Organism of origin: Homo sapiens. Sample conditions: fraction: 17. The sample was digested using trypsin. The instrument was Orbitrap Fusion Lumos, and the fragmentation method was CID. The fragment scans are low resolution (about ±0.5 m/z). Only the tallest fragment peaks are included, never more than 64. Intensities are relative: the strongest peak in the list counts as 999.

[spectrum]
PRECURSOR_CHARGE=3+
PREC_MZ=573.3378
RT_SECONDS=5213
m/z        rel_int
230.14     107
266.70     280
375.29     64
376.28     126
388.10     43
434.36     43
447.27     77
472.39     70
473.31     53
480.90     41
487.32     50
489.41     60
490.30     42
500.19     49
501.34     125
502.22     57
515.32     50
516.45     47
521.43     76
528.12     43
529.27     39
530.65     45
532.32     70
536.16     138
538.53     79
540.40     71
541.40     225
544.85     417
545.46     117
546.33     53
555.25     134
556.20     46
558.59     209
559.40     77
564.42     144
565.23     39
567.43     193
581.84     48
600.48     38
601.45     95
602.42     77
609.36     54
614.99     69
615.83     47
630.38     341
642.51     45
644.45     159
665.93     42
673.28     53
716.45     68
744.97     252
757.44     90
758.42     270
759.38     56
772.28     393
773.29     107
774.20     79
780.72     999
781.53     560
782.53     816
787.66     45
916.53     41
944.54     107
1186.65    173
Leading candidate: [TMT6plex]-GTLEQWIEK[TMT6plex]R
Chance of being right: 99%
Alternative assignments: none found
Calculated monoisotopic mass: 1716.9928 Da
Mass error: -0.7 ppm
Intensity explained: 34%
Backbone bonds with an ion: 8 of 9
Protein: Interferon-induced, double-stranded RNA-activated protein kinase (EIF2AK2, P19525)
Position in protein: 372-381
Organism: Homo sapiens
Neutral mass: 1716.992 Da
Residues whose order the peaks leave open: I7-E8
Fragment ions:
- y2, 532.32
- y2(2+), 266.70
- y5(2+), 480.90
- y6(2+), 544.85
- y7(2+), 609.36
- y8(2+), 665.93
- y9(2+), 716.45
- b3, 501.34
- b4, 630.38
- b5, 758.42
- b6, 944.54
- b8, 1186.65
- b9(2+), 772.28
- y2-NH3, 515.32
- y3-NH3, 644.45
- y4-NH3, 757.44
- parent-H2O(3+), 567.43
- b5 M+1, 759.38